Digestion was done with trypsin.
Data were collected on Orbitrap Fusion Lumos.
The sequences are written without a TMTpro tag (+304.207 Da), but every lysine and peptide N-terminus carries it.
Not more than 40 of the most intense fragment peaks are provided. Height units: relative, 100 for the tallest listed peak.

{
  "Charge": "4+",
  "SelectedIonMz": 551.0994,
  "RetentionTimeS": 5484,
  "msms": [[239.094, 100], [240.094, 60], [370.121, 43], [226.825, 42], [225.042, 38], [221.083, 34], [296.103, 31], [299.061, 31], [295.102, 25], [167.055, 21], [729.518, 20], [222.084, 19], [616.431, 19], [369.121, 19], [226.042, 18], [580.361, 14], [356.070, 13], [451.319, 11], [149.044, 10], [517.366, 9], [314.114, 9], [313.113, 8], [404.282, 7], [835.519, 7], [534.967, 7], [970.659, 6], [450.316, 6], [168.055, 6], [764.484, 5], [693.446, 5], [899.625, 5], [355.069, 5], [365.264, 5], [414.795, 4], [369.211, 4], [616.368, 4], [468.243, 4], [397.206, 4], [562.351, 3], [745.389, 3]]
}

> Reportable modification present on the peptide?
No.

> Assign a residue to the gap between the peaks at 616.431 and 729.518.
Gap: 113.087 | Match: leucine or isoleucine (L/I) | Residue mass: 113.084

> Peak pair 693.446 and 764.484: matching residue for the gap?
Observed difference: 71.038. Matching residue: alanine (A). Residue mass: 71.037.

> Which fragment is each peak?
451.319	y1
580.361	y2
693.446	y3
764.484	y4
835.519	y5
616.368	y9^2+
404.282	b1
517.366	b2
616.431	b3
729.518	b4
899.625	b6
970.659	b7
562.351	y2-18

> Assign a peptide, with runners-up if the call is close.
VLVLVAAPEGIAALEK
Posterior probability: 99%

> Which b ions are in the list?
b1, b2, b3, b4, b6 and b7.